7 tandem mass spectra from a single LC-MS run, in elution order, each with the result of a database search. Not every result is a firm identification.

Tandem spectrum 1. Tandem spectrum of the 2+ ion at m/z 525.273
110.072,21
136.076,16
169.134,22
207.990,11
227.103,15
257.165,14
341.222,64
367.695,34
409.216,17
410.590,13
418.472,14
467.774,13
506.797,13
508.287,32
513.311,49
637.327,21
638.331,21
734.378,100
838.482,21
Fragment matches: none made
ID: unidentified
Some peaks fit a peptide that may have been co-isolated: LRKDPVEPEVAYR/3 at m/z 524.62, with y3 409.216, y4 508.287, b4 513.311, y5 637.327, y6 734.378, b7 838.482

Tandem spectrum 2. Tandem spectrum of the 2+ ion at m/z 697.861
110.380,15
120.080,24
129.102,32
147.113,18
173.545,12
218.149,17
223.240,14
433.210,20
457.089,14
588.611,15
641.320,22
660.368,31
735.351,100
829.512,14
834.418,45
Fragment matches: none made
ID: no peptide assigned

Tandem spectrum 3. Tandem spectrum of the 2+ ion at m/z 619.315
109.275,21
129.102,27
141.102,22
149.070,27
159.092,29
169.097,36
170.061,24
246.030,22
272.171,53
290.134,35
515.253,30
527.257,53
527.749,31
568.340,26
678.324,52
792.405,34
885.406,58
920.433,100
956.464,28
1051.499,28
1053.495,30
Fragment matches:
ion	m/z
y7	885.406
y8 +A	956.464
y9 +P	1053.495
y9++	527.257
ID: AIPAYDGDFIR (0.80)

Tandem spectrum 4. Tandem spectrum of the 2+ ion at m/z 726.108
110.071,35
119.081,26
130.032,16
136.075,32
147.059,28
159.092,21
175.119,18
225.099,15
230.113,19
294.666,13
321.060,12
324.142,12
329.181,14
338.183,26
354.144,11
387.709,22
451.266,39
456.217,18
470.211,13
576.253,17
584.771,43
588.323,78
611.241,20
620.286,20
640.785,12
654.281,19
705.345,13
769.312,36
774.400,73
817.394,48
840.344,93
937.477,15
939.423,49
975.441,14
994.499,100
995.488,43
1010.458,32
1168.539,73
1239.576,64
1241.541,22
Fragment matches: none made
ID: none found

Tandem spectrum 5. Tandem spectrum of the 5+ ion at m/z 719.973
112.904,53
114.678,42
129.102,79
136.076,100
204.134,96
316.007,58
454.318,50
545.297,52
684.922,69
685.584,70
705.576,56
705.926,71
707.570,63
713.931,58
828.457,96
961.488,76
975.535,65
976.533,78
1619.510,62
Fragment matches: none made
ID: no confident match

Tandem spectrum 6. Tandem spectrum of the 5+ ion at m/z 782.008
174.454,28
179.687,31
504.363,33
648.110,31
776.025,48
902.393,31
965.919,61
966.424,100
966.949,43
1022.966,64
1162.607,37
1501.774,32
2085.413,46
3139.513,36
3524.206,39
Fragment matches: none made
ID: unidentified

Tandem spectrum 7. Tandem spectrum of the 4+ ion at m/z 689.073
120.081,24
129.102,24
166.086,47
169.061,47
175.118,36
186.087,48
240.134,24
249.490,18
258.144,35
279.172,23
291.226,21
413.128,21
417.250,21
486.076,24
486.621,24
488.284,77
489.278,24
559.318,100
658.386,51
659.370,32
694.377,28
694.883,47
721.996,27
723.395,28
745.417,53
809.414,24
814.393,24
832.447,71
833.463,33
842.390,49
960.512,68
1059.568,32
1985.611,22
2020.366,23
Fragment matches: none made
ID: unknown

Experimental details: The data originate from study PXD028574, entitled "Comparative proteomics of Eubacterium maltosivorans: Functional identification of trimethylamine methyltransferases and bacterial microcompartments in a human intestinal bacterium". The origin of the sample is Eubacterium maltosivorans. Recorded for this sample: material: cells; medium: basal medium with 2.5 g/L peptone and 2.5 g/L yeast extract; treatment: betaine; dose: 20 mM; time: late exponential phase. Protease used: trypsin. Fragment spectra were generated by HCD and measured on Orbitrap Exploris 480.